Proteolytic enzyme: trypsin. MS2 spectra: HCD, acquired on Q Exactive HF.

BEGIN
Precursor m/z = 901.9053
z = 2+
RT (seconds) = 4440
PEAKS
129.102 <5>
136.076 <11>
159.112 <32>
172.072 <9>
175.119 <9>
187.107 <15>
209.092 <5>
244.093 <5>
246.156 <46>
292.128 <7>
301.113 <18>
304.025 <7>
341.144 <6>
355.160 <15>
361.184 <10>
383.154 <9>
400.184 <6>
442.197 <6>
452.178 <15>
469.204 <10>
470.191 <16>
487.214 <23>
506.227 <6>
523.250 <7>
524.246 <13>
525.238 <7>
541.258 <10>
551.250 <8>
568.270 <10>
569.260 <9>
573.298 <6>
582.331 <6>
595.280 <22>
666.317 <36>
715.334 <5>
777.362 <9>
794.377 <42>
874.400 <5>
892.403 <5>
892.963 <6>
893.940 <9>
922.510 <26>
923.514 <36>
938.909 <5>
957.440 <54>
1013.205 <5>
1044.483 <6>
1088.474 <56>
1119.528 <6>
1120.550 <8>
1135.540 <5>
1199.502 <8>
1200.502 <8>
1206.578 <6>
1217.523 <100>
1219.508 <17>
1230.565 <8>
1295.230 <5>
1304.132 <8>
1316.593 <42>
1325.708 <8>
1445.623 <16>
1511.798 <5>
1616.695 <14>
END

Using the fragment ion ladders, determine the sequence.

The precursor at m/z 901.9053 with charge 2+ has a neutral mass of 1801.796 Da.

Reading from the C-terminal end, the y series starts at water plus a proton (19.018):
y1 175.119: +156.101 = R
y2 246.156: +71.037 = A
y3 361.184: +115.028 = D
y4 524.246: +163.062 = Y
y5 595.280: +71.034 = A
y6 666.317: +71.037 = A
y7 794.377: +128.060 = Q
y8 957.440: +163.063 = Y
y9 1088.474: +131.034 = M
y10 1217.523: +129.049 = E
y11 1316.593: +99.070 = V
y12 1445.623: +129.030 = E
y14 1616.695: +171.072 = possibly G + N (order not shown)
Spacing between the final y ion and MH+: 186.11 = possibly S + V (order not shown)

Start at 1.007 (a proton) and follow the b series from the N-terminus:
b2 187.107: +186.100 = possibly S + V (order not shown)
b? 487.214: +300.107 = possibly H + Y, or N + W (order not shown)

So far the sequence reads (186.100 Da)(171.072 Da)EVEMYQAAYDAR, with masses in place of the unread parts.

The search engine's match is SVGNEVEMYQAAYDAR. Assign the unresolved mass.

186.100 Da is SV, whose residues add up to 186.100.
171.072 Da is GN, whose residues add up to 171.064.
Its calculated mass is 1801.794 Da, and the precursor gives 1801.796.

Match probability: 0.99
Ion assignments:
mz,ion
175.119,y_1
246.156,y_2
361.184,y_3
524.246,y_4
595.280,y_5
666.317,y_6
794.377,y_7
957.440,y_8
1088.474,y_9
1217.523,y_10
1316.593,y_11
1445.623,y_12
1616.695,y_14
187.107,b_2
487.214,b_5
1199.502,y_10-18
1200.502,y_10-17
341.144,b_4-17
469.204,b_5-18
470.191,b_5-17
568.270,b_6-18
569.260,b_6-17
159.112,a_2
172.072,int. GN
244.093,int. NE
292.128,int. YQ
301.113,int. GNE
400.184,int. VGNE
136.076,immonium Y